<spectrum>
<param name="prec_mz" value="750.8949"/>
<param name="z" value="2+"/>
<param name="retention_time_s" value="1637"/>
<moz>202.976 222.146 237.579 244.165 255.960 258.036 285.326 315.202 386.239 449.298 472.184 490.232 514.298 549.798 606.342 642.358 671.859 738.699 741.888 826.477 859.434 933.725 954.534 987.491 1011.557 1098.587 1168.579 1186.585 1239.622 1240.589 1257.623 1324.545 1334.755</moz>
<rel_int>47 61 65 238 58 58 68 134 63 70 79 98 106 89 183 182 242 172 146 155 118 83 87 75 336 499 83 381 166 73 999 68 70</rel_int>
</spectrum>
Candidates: no confident match
Precursor neutral mass: 1499.775 Da

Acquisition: Digestion enzyme: trypsin. Precursors were fragmented using CID; instrument: Orbitrap Fusion Lumos.